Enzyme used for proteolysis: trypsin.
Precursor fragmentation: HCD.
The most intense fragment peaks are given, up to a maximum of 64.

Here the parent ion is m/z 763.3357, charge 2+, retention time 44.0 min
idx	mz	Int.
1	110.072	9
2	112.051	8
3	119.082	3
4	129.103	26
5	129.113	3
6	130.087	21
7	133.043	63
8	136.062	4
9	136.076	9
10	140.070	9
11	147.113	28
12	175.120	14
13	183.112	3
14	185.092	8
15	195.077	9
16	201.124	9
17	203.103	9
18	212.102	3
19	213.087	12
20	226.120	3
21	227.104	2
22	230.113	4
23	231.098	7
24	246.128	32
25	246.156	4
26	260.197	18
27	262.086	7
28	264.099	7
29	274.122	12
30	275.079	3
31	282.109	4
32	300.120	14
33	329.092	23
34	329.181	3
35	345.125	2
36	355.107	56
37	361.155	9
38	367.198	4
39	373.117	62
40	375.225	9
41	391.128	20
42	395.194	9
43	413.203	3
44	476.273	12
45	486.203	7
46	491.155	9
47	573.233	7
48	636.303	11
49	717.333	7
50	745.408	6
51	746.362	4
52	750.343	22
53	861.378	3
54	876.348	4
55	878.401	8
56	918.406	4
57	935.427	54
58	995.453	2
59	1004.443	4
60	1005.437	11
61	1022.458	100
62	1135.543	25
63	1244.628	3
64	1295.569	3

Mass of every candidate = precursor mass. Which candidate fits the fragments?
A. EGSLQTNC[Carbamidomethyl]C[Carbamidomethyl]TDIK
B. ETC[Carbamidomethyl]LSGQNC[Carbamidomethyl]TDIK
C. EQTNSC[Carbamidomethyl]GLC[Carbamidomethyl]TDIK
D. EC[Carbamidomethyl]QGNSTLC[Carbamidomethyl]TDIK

Choice B, ETC[Carbamidomethyl]LSGQNC[Carbamidomethyl]TDIK.

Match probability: 99%
Fragment matches:
* 129.10 = y1-H2O
* 130.09 = y1-NH3
* 133.04 = imm C(cam)
* 147.11 = y1
* 183.11 = LS-H2O internal
* 201.12 = LS internal
* 203.10 = a2
* 213.09 = b2-H2O
* 231.10 = b2
* 246.13 = C[Carbamidomethyl]L-CO internal
* 260.20 = y2
* 262.09 = TC[Carbamidomethyl] internal
* 274.12 = C[Carbamidomethyl]L internal
* 275.08 = NC[Carbamidomethyl] internal
* 361.16 = C[Carbamidomethyl]LS internal
* 373.12 = b3-H2O
* 375.23 = y3
* 391.13 = b3
* 476.27 = y4
* 486.20 = b4-H2O
* 491.16 = NC[Carbamidomethyl]TD internal
* 573.23 = b5-H2O
* 636.30 = y5
* 750.34 = y6
* 861.38 = y7-NH3
* 878.40 = y7
* 918.41 = y8-NH3
* 935.43 = y8
* 1004.44 = y9-H2O
* 1005.44 = y9-NH3
* 1022.46 = y9
* 1135.54 = y10
* 1295.57 = y11